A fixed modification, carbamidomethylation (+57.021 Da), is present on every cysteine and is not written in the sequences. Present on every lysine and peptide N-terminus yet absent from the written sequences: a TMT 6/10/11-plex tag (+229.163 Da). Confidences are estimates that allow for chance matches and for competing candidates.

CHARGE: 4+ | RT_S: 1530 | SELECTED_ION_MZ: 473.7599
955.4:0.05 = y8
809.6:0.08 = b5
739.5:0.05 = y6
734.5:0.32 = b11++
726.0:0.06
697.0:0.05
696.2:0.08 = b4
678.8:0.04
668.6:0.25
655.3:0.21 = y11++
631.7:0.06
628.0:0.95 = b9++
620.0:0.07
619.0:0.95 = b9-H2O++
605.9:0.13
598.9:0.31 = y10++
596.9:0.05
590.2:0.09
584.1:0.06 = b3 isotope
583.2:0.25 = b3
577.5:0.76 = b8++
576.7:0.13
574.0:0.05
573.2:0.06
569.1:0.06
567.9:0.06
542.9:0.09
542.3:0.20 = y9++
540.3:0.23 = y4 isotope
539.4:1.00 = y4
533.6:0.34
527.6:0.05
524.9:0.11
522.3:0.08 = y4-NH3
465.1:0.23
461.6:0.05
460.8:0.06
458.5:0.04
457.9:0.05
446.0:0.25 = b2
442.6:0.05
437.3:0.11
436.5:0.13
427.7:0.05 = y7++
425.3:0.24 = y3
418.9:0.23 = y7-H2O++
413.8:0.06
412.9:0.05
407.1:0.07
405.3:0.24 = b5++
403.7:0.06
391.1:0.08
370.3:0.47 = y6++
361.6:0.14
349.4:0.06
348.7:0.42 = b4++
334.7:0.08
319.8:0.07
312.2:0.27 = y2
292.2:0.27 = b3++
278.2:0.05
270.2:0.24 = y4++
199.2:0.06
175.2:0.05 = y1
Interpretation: SEHLIQTDTVNLHR
Reliability: almost certain
Modifications: only the fixed ones
Mass error: -0.5 ppm
Share of listed intensity explained: 72%
Bonds covered: 12 of 13
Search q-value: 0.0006
Taxon: Mus musculus
Measured neutral mass: 1891.010 Da

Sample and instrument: Organisms in this study: Homo sapiens and Mus musculus. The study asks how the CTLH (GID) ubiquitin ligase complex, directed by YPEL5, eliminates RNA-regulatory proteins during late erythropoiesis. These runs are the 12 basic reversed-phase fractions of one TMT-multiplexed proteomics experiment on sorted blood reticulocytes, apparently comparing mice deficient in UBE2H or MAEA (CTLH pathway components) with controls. The digestion used trypsin. Fragmentation was done with CID. Fragment tolerance: 0.5 m/z.